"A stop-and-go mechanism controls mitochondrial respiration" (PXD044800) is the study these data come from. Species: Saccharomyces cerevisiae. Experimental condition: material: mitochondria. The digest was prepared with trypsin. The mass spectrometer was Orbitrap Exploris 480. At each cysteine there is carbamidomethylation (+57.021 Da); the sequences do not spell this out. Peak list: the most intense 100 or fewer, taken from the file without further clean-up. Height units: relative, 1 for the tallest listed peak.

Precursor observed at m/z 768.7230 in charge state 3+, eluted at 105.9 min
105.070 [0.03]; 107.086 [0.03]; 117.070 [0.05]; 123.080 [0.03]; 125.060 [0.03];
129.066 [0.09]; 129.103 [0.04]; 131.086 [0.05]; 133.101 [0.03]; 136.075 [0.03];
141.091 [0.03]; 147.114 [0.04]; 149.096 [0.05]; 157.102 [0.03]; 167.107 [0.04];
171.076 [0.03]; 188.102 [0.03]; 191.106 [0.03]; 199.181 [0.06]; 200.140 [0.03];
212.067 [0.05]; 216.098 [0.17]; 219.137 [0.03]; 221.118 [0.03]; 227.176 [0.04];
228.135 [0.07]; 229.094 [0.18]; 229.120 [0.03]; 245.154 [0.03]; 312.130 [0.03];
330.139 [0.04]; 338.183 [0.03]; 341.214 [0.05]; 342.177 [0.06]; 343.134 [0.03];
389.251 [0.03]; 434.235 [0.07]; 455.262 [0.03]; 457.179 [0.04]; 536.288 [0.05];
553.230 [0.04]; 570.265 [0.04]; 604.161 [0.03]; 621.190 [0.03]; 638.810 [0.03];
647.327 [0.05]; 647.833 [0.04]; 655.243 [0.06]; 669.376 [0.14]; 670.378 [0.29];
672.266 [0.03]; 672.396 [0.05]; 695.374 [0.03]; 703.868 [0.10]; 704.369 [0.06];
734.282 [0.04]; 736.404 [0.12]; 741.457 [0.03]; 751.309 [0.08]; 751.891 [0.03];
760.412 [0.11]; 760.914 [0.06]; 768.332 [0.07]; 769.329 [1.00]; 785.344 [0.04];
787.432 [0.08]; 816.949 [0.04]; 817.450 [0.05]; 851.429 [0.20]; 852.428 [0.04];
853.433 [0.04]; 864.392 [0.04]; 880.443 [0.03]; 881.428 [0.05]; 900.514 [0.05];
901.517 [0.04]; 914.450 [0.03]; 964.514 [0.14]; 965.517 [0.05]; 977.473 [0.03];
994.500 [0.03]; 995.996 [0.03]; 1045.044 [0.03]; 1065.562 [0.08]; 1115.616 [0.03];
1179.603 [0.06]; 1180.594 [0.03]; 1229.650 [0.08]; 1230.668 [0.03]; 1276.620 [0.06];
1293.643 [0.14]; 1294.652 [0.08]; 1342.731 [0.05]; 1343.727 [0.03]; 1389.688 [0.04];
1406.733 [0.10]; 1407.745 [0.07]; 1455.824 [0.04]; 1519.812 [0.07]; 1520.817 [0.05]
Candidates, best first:
1. TNNNNNIIINNTLDSLM[Oxidation]NKK	firm, 99%
PTMs: oxidation on M17 | Error: -2.9 ppm | Matched intensity: 47% | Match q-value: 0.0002 | Source protein: Small ribosomal subunit protein uS3m (VAR1, P02381) | Species: Saccharomyces cerevisiae | Precursor neutral mass: 2303.147 Da | Order taken from the database: T1-N2, S15-L16, N18-K19
Annotation:
| m/z | ion |
|---|---|
| 851.429 | y7 |
| 216.098 | b2 |
| 1293.643 | y11 |
| 964.514 | y8 |
| 736.404 | y6 |
| 760.412 | y13 2+ |
| 1406.733 | y12 |
| 703.868 | y12 2+ |
| 787.432 | y7-CH4SO |
| 1065.562 | y9 |
| 1229.650 | y11-CH4SO |
| 1294.652 | y11 13C |
| 1519.812 | y13 |
| 1407.745 | y12 13C |
| 704.369 | y12 2+ 13C |
| 342.177 | NNI internal |
| 760.914 | y13 2+ 13C |
| 1179.603 | y10 |
| 655.243 | b6-NH3 |
| 1276.620 | y11-NH3 |
| 900.514 | y8-CH4SO |
| 965.517 | y8 13C |
| 536.288 | y4 |
| 1342.731 | y12-CH4SO |
| 647.327 | y11 2+ |
| 817.450 | y14 2+ 13C |
| 1520.817 | y13 13C |
| 147.114 | y1 |
| 457.179 | NNNN internal |
| 129.103 | y1-H2O |
| 816.949 | y14 2+ |
| 1455.824 | y13-CH4SO |
| 647.833 | y11 2+ 13C |
| 785.344 | b7 |
| 852.428 | y7 13C |
| 853.433 | y7 13C2 |
| 901.517 | y8-CH4SO 13C |
| 330.139 | b3 |
| 1389.688 | y12-NH3 |
| 638.810 | y11-NH3 2+ |
| 751.891 | y13-NH3 2+ |
| 343.134 | NNN internal |
| 1343.727 | y12-CH4SO 13C |
| 672.266 | b6 |
| 1045.044 | y18 2+ |
| 312.130 | b3-H2O |
| 188.102 | a2 |
| 994.500 | b9-NH3 |
| 389.251 | y3 |
| 455.262 | NNII internal |